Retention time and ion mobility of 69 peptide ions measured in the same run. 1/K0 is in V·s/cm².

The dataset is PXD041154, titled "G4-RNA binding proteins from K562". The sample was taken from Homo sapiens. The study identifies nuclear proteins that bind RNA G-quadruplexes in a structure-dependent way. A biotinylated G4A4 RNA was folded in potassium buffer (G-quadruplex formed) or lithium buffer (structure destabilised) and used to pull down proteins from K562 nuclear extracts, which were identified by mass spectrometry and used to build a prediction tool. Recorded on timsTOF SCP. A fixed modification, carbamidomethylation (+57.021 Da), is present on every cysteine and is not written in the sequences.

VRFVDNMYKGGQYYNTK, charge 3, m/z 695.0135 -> 1/K0 0.920, RT 20.1 min
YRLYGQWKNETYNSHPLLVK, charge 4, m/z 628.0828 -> 1/K0 0.896, RT 22.9 min
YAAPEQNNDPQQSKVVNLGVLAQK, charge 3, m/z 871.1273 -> 1/K0 0.988, RT 24.1 min
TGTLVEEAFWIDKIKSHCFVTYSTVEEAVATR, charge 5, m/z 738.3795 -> 1/K0 0.978, RT 39.9 min
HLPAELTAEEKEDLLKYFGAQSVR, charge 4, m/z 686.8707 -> 1/K0 0.950, RT 32.4 min
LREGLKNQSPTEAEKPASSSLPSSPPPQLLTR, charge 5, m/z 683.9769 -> 1/K0 1.022, RT 20.0 min
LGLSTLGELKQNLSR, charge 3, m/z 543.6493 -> 1/K0 0.826, RT 30.8 min
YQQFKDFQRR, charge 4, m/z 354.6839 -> 1/K0 0.674, RT 14.4 min
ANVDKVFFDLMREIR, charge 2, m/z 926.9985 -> 1/K0 1.181, RT 41.6 min
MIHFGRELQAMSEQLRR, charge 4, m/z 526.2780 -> 1/K0 0.807, RT 28.5 min
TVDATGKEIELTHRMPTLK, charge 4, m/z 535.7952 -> 1/K0 0.824, RT 20.4 min
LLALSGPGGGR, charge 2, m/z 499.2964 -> 1/K0 0.812, RT 20.6 min
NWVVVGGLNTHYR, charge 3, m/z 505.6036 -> 1/K0 0.848, RT 25.9 min
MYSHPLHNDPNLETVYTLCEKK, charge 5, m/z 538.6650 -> 1/K0 0.843, RT 22.1 min
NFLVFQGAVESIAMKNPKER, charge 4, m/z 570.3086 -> 1/K0 0.850, RT 33.2 min
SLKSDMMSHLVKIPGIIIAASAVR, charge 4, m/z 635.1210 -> 1/K0 0.978, RT 41.2 min
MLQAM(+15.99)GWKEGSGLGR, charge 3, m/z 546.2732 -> 1/K0 0.829, RT 20.0 min
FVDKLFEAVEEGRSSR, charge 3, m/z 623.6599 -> 1/K0 0.894, RT 27.9 min
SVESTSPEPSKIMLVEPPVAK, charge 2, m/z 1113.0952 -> 1/K0 1.240, RT 25.3 min
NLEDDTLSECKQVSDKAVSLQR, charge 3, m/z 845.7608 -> 1/K0 1.043, RT 24.2 min
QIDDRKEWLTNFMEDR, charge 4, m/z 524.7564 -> 1/K0 0.796, RT 31.3 min
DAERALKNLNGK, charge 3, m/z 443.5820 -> 1/K0 0.707, RT 13.5 min
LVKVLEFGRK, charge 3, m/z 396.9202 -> 1/K0 0.689, RT 18.6 min
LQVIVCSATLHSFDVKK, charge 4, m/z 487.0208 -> 1/K0 0.765, RT 25.6 min
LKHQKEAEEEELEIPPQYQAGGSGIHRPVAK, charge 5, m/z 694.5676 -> 1/K0 0.937, RT 17.4 min
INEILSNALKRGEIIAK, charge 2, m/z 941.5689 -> 1/K0 1.182, RT 28.5 min
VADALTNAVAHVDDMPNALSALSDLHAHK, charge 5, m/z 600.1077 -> 1/K0 0.848, RT 37.8 min
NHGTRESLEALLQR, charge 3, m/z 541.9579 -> 1/K0 0.791, RT 23.0 min
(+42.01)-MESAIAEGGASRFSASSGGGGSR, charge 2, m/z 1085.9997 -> 1/K0 1.272, RT 26.6 min
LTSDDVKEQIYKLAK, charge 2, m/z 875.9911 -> 1/K0 1.146, RT 28.1 min
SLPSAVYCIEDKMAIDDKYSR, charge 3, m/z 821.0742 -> 1/K0 1.060, RT 31.2 min
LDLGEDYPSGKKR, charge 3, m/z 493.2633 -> 1/K0 0.754, RT 15.0 min
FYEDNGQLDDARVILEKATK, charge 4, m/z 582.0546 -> 1/K0 0.867, RT 30.5 min
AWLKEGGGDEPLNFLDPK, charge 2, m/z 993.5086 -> 1/K0 1.167, RT 34.1 min
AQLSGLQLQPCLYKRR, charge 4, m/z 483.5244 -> 1/K0 0.770, RT 22.5 min
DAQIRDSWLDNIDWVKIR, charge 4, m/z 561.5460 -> 1/K0 0.809, RT 38.0 min
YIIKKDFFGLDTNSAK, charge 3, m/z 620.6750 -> 1/K0 0.884, RT 25.9 min
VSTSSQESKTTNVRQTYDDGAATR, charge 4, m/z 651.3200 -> 1/K0 0.901, RT 11.8 min
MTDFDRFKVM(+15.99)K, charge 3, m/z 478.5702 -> 1/K0 0.730, RT 18.4 min
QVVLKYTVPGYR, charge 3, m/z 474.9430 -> 1/K0 0.815, RT 23.1 min
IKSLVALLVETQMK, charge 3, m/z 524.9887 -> 1/K0 0.791, RT 38.7 min
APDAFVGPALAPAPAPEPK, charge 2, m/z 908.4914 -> 1/K0 1.128, RT 27.1 min
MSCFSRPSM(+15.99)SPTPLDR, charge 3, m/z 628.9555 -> 1/K0 0.820, RT 18.1 min
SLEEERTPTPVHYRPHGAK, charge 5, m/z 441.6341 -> 1/K0 0.782, RT 11.6 min
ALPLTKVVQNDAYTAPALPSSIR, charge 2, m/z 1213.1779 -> 1/K0 1.347, RT 30.8 min
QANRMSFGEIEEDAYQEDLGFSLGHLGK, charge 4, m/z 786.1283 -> 1/K0 1.006, RT 37.6 min
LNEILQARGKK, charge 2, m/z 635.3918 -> 1/K0 0.965, RT 19.9 min
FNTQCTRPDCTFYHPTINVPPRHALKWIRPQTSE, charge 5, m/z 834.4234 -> 1/K0 0.991, RT 23.8 min
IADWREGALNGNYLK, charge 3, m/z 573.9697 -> 1/K0 0.818, RT 26.4 min
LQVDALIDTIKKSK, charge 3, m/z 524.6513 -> 1/K0 0.766, RT 28.9 min
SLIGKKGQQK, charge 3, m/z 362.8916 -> 1/K0 0.683, RT 5.0 min
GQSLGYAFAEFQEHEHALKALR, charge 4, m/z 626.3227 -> 1/K0 0.892, RT 31.0 min
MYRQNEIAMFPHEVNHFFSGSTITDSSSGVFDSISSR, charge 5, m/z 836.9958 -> 1/K0 1.086, RT 36.2 min
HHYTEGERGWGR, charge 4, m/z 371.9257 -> 1/K0 0.705, RT 9.5 min
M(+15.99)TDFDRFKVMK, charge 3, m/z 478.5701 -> 1/K0 0.741, RT 19.8 min
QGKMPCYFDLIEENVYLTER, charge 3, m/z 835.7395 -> 1/K0 0.945, RT 40.7 min
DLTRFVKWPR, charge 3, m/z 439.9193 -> 1/K0 0.766, RT 27.2 min
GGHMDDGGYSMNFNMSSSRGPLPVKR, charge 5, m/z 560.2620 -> 1/K0 0.846, RT 22.6 min
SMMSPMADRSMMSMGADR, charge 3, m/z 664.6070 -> 1/K0 0.853, RT 25.6 min
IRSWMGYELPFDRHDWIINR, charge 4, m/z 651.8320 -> 1/K0 0.897, RT 35.2 min
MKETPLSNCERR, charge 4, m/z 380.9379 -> 1/K0 0.697, RT 9.6 min
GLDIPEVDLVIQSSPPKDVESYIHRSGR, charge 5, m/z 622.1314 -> 1/K0 0.871, RT 35.0 min
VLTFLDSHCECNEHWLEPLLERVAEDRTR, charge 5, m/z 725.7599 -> 1/K0 0.909, RT 38.3 min
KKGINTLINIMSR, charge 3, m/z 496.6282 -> 1/K0 0.744, RT 24.5 min
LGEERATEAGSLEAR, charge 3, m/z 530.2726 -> 1/K0 0.784, RT 14.3 min
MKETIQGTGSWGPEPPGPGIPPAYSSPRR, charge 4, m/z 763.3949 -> 1/K0 1.002, RT 23.9 min
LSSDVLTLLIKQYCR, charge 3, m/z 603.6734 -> 1/K0 0.870, RT 41.3 min
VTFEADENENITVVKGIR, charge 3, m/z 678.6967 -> 1/K0 0.941, RT 25.3 min
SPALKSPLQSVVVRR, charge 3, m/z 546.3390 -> 1/K0 0.872, RT 19.4 min